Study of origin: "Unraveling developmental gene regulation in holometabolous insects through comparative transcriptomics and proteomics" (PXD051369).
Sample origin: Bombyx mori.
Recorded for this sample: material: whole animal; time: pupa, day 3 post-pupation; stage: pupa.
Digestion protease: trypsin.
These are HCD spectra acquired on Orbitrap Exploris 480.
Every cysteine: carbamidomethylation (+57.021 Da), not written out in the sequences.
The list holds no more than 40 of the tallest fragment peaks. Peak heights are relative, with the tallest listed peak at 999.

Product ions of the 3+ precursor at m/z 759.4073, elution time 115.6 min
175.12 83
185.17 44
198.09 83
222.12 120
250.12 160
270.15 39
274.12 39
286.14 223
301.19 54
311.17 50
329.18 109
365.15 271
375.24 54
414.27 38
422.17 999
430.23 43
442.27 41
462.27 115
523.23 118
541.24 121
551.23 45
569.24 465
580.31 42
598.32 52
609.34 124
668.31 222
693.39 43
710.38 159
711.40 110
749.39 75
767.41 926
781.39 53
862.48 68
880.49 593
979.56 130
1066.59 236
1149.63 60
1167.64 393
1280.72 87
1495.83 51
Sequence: GGIDGFVLGSAITSVLGTFSSLR, carrying a sodium ion in place of a proton (+21.982 Da) at an undetermined site
Chance of being right: 90%
Source protein: Uncharacterized protein (A0A8R1WMI8); Location: 340-362
Interpreted peaks: 422.17 [b5], 767.41 [y7], 880.49 [y8], 569.24 [b6], 1167.64 [y11], 365.15 [b4], 1066.59 [y10], 668.31 [b7], 710.38 [y6], 979.56 [y9], 609.34 [y5], 541.24 [a6], 462.27 [y4], 711.40 [y14-NH3++], 329.18 [LGSA internal], 1280.72 [y12], 175.12 [y1], 749.39 [y7-H2O], 862.48 [y8-H2O], 1149.63 [y11-H2O], 375.24 [y3], 781.39 [b8], 1495.83 [y15], 551.23 [b6-H2O]